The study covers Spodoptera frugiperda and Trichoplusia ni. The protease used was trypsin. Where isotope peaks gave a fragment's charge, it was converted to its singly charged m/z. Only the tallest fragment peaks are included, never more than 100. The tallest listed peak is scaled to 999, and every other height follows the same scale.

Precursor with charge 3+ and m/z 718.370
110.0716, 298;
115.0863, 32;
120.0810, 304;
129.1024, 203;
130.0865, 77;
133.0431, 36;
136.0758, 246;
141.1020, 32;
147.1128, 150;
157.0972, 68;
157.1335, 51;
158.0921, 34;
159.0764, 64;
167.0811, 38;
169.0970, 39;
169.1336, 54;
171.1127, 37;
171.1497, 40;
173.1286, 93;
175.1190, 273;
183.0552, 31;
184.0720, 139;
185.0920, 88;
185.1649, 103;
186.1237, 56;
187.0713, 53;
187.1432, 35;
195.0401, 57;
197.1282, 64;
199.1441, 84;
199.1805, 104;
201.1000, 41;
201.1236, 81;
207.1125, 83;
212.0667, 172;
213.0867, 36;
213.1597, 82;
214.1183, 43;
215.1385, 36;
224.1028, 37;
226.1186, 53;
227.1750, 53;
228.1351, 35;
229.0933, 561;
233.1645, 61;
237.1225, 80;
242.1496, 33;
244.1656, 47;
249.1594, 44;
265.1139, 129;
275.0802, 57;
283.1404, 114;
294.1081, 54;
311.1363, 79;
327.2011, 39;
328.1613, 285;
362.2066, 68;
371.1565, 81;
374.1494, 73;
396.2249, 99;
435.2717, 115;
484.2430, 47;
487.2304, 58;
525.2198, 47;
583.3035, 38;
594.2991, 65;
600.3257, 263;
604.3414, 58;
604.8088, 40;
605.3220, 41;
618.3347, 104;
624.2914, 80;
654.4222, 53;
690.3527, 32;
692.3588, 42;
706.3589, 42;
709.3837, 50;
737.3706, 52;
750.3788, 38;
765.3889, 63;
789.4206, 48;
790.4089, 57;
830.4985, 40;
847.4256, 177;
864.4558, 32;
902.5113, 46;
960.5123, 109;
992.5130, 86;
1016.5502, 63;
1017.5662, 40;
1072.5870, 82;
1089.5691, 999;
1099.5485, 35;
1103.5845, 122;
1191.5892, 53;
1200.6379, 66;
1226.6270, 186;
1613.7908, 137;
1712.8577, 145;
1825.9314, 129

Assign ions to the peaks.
{"y1+ +R": 175.1190, "y3+ +IF": 435.2717, "y6+ +NTD": 765.3889, "y7+ +V": 864.4558, "y9+ +GA": 992.5130, "y10+ +P": 1089.5691, "y11+ +H": 1226.6270, "y13++ +C(+57.02)L": 750.3788, "y14+ +N": 1613.7908, "y15+ +V": 1712.8577, "y16+ +I": 1825.9314, "b2+ +NN": 229.0933, "b3+ +V": 328.1613, "y1-NH3+": 158.0921, "y7-NH3+": 847.4256, "y11-H2O++": 604.8088, "b2-NH3+": 212.0667, "b3-NH3+": 311.1363, "a2+": 201.1000, "internal AV": 171.1127, "internal VI-CO": 185.1649, "internal NV-CO": 186.1237, "internal VI": 213.1597, "internal NV": 214.1183, "internal PGA": 226.1186, "internal GAV": 228.1351, "internal NC(+57.02)": 275.0802, "internal NVI": 327.2011, "internal VNC(+57.02)": 374.1494, "internal IVNC(+57.02)": 487.2304, "H immonium": 110.0716, "F immonium": 120.0810, "C(cam) immonium": 133.0431}

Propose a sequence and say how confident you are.
#1 NNVIVNC(+57.02)LHPGAVNTDIFR: very high, 99%

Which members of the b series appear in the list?
b2 and b3.

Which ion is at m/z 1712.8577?
What appears at m/z 1712.8577 is y15+, namely the last 15 residues (VNCLHPGAVNTDIFR), charge 1+.

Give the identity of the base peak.
That's y10+ at m/z 1089.5691, in other words the last 10 residues (PGAVNTDIFR), charge 1+.

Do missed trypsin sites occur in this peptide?
No, none.